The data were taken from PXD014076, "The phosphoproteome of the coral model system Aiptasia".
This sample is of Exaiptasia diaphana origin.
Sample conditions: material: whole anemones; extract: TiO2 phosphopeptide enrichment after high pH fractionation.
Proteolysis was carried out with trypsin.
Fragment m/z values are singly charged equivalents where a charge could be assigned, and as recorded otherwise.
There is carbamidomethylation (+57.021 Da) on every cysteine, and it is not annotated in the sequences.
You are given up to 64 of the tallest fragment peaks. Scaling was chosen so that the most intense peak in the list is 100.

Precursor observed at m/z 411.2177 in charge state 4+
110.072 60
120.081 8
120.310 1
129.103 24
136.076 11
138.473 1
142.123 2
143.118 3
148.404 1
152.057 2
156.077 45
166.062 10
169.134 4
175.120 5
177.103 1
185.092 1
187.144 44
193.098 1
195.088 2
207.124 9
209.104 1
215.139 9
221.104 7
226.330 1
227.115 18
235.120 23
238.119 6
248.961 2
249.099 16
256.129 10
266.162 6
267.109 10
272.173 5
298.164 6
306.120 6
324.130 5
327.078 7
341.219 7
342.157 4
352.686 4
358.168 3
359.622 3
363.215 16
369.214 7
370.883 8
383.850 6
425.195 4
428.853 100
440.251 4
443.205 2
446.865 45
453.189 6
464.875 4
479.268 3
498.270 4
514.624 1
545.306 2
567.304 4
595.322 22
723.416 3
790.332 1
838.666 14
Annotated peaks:
156.077: y1 +H
227.115: y2 +A
498.270: y5 +SAL
595.322: y6 +P
298.164: y6++
723.416: y7 +K
479.268: y9++ +PH
215.139: b2 +TI
209.104: y2-H2O
187.144: a2
238.119: PSA-H2O internal
256.129: PSA internal
306.120: EHG-H2O internal
324.130: EHG internal
342.157: HGF internal
363.215: PHK internal
369.214: PSAL internal
440.251: PSALA internal
110.072: imm(H)
120.081: imm(F)
Assignment: TIEHGFPHKPSALAH (99%)
Mods: none
Molecular formula: C75H112N22O20
Error: -0.4 ppm
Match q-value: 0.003
Peptide ends: one end was not made by the enzyme
Order not fixed by the main ion series: T1-I2, E3-F6, P7-H8, S11-L13